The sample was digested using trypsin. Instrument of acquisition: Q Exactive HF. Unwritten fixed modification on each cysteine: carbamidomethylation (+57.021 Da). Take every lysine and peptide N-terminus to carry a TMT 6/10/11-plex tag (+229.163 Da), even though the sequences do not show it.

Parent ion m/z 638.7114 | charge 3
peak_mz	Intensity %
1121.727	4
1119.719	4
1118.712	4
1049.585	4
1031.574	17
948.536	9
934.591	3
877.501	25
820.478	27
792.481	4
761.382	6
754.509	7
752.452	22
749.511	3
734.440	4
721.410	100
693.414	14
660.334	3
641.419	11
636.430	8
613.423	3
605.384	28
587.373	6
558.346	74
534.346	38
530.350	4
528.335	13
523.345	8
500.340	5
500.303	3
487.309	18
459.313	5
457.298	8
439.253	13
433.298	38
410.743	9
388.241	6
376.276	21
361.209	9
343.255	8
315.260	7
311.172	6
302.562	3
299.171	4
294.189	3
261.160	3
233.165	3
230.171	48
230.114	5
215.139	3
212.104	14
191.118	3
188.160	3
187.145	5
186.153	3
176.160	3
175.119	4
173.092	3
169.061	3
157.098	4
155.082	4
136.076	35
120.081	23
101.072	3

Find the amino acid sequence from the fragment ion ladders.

Taking the precursor at m/z 638.7114 with its charge of 3+, we get a neutral mass of 1913.112 Da.

The y series is read from the C-terminus and starts from water plus a proton (19.018):
y1 376.276: +357.258 = K(+229.16)
y2 433.298: +57.022 = G
y3 534.346: +101.048 = T
y4 605.384: +71.038 = A
y5 752.452: +147.068 = F
Difference between MH+ and the last y ion: 1161.67 = an unassigned stretch

For the b series, read from the N-terminus and start from a proton (1.007):
b2 388.241: +387.234 = a gap, perhaps A + S, or G + T, after taking off the terminal +229.16
b3 487.309: +99.068 = V
b4 558.346: +71.037 = A
b5 721.410: +163.064 = Y
b6 820.478: +99.068 = V
b7 877.501: +57.023 = G
b8 948.536: +71.035 = A
b9 1049.585: +101.049 = T

The complement of y 752.452 lies 113.09 from b 1049.585: L/I

Putting the steps together: <387.234>VAYVGATLFATGK. This is not a full sequence. Leu and Ile weigh the same, so both are written L.

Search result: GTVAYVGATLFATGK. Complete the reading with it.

The gap of 387.234 is [TMT6plex]-GT, calculated 387.232.
Calculated mass 1913.103 Da; observed 1913.112 Da.

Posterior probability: 99%
Peak annotations: 376.276 y_1+ | 433.298 y_2+ | 534.346 y_3+ | 605.384 y_4+ | 752.452 y_5+ | 388.241 b_2+ | 487.309 b_3+ | 558.346 b_4+ | 721.410 b_5+ | 820.478 b_6+ | 877.501 b_7+ | 948.536 b_8+ | 1049.585 b_9+ | 587.373 y_4-H2O+ | 294.189 y_4-H2O++ | 734.440 y_5-H2O+ | 1031.574 b_9-H2O+ | 459.313 a_3+ | 530.350 a_4+ | 693.414 a_5+ | 792.481 a_6+ | 155.082 internal AT-H2O | 157.098 internal VG | 173.092 internal AT | 187.145 internal TL-CO | 212.104 internal GAT-H2O | 215.139 internal TL | 230.114 internal GAT | 233.165 internal LF-CO | 261.160 internal LF | 120.081 Imm-F | 136.076 Imm-Y | 230.171 tag ion
Likely also present: LNAILFK, 2+, precursor 638.93. Ions: 457.298 b_2+ | 523.345 y_2+ | 528.335 b_3+ | 636.430 y_3+ | 641.419 b_4+ | 749.511 y_4+ | 754.509 b_5+ | 934.591 y_6+